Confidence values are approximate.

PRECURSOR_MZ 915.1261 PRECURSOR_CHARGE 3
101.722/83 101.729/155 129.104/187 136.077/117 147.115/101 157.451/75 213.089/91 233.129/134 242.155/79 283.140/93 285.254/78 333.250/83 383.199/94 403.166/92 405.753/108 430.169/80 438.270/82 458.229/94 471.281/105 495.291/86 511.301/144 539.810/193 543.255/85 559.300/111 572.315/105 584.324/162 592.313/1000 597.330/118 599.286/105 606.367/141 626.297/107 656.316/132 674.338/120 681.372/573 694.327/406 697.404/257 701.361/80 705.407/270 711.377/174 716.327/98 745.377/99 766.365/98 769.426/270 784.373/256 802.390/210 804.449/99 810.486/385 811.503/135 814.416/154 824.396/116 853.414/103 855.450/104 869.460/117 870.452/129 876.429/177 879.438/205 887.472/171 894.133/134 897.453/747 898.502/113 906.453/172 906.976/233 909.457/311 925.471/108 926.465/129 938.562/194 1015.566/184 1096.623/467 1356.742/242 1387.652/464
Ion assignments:
147.115 y1 +K
925.471 y7
1387.652 y11
694.327 y11²⁺
824.396 y13²⁺ +PY
584.324 b5
697.404 b6 +L
810.486 b7 +L
405.753 b7²⁺
938.562 b8 +Q
1096.623 b10 +TG
597.330 b11²⁺ +P
1356.742 b12 +Y
129.104 y1-H2O
745.377 y6-NH3
511.301 b9-H2O²⁺
539.810 b10-H2O²⁺
909.457 parent-NH3³⁺
136.077 immonium Y
Suggested sequence: RLDQALLQTGPYPDSYYQEMRAK
Conf.: 90%
Mods: none
Molecular formula: C121H187N33O38S
Mass error: +4.7 ppm
Explained intensity: 33%
Protein match: Sulphite reductase, subunit A (DEACI_4025, A0A8S0WIA2)
Species: Acididesulfobacillus acetoxydans
Residues whose order the peaks leave open: R1-A5, T9-G10, P13-Y16, Y17-A22

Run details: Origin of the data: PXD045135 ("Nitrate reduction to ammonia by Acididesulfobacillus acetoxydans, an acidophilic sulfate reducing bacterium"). The analysed material came from Acididesulfobacillus acetoxydans. Sample details: strain: DSM 29876; material: cells; medium: anoxic basal medium with glycerol and yeast extract; time: mid-exponential phase; treatment: nitrate as electron acceptor (20 mM nitrate). Proteolytic enzyme: trypsin. Mass spectrometer: Orbitrap Exploris 480. Fragmentation method: HCD.